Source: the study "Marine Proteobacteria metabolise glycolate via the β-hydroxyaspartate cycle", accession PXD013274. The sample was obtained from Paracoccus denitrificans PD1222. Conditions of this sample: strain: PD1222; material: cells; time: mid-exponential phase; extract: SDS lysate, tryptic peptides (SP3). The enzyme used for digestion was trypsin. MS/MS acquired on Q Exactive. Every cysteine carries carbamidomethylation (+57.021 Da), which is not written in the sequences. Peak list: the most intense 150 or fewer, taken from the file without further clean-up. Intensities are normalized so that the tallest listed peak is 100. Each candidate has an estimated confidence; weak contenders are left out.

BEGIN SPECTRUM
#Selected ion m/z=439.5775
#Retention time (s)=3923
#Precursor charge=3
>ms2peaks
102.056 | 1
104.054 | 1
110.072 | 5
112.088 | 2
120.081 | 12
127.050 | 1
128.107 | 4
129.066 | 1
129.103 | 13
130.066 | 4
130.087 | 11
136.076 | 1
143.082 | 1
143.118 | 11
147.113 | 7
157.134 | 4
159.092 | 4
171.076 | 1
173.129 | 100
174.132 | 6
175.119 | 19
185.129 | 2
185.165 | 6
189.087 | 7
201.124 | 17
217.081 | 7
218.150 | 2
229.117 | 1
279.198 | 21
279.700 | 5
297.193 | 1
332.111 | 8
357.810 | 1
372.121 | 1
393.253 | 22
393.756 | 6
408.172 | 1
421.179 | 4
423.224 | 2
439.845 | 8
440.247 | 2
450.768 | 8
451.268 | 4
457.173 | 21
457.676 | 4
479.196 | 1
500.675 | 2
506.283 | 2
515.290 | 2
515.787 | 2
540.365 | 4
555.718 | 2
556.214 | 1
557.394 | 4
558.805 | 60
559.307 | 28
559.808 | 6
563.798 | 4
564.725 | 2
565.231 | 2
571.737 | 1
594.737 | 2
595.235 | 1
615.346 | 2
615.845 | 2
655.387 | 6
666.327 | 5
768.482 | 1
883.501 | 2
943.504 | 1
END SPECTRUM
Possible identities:
#1 SLSEDIDLLRR, probability 99%
Modifications: none
Molecular formula: C55H97N17O20
Monoisotopic mass: 1315.7096 Da
Backbone bonds with an ion: 7 of 10
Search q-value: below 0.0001
Protein match: Chromosomal replication initiator protein DnaA (dnaA, A1B5X3)
Observed mass: 1315.711 Da
Order not fixed by the main ion series: I6-D7, L8-R10
Peak annotations: 102.056 -> imm. E, 112.088 -> imm. R-NH3, 173.129 -> a2, 174.132 -> a2+i, 175.119 -> y1, 189.087 -> int. SE-CO, 201.124 -> b2, 217.081 -> int. SE, 229.117 -> int. DI, 279.198 -> y4^2, 279.700 -> y4^2+i, 332.111 -> int. SED, 393.253 -> y6^2, 393.756 -> y6^2+i, 450.768 -> y7^2, 451.268 -> y7^2+i, 506.283 -> y8-H2O^2, 515.290 -> y8^2, 515.787 -> y8^2+i, 540.365 -> y4-NH3, 557.394 -> y4, 558.805 -> y9^2, 559.307 -> y9^2+i, 559.808 -> y9^2+2i, 615.346 -> y10^2, 615.845 -> y10^2+i, 655.387 -> y5-NH3, 883.501 -> y7-NH3